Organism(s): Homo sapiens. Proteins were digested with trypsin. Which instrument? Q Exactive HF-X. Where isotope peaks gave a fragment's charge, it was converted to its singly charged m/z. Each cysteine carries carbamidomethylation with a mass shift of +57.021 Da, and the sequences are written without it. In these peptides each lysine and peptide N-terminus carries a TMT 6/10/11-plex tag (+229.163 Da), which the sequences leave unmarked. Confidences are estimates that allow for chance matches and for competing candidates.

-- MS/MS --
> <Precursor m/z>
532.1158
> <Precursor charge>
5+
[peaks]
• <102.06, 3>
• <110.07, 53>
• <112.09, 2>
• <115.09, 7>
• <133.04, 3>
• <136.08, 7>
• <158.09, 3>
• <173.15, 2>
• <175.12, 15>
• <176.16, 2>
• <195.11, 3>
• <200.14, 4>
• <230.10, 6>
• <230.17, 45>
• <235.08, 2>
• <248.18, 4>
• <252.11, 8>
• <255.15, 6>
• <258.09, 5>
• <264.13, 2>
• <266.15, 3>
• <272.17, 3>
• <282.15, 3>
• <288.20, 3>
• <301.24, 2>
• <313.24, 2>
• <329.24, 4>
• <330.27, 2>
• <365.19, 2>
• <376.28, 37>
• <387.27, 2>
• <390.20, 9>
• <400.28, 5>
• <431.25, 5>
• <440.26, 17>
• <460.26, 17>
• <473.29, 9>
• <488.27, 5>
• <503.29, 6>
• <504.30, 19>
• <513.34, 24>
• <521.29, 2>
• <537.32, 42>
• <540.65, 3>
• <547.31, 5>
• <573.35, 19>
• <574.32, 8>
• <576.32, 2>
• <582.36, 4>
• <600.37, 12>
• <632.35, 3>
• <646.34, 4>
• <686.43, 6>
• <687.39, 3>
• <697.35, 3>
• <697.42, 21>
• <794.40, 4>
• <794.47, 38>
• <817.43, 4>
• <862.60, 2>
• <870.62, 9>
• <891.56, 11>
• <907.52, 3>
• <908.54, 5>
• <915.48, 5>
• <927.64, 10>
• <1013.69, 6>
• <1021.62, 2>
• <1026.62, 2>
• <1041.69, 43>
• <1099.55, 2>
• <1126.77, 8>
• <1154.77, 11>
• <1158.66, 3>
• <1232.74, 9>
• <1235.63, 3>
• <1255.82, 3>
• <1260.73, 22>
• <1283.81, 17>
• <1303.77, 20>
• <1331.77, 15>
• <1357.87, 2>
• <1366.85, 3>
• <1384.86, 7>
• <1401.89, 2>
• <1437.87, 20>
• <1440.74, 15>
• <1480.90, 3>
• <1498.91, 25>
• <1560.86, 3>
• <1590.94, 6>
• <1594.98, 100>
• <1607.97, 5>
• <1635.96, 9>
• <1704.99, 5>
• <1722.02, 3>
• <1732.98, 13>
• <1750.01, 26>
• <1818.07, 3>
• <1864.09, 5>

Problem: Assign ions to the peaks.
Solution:
| m/z | ion |
|---|---|
| 102.06 | Imm-E |
| 110.07 | Imm-H |
| 230.17 | cleaved tag |
| 264.13 | int PPS-H2O |
| 282.15 | int PPS |
| 301.24 | a1 |
| 329.24 | b1 |
| 365.19 | int HNL |
| 376.28 | y1 |
| 400.28 | b2 |
| 513.34 | y2 |
| 582.36 | y3-H2O |
| 600.37 | y3 |
| 697.42 | y4 |
| 794.47 | y5 |
| 870.62 | b4 |
| 927.64 | b5 |
| 1013.69 | a6 |
| 1041.69 | b6 |
| 1126.77 | a7 |
| 1154.77 | b7 |
| 1158.66 | y8 |
| 1255.82 | a8 |
| 1283.81 | b8 |
| 1366.85 | b9-H2O |
| 1384.86 | b9 |
| 1480.90 | b10-H2O |
| 1498.91 | b10 |
| 1607.97 | a11 |
| 1635.96 | b11 |
| 1722.02 | a12 |
| 1732.98 | b12-NH3 |
| 1750.01 | b12 |

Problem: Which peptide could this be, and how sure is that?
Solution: VALKGNIETNHNLPPSHK
Reliability: confident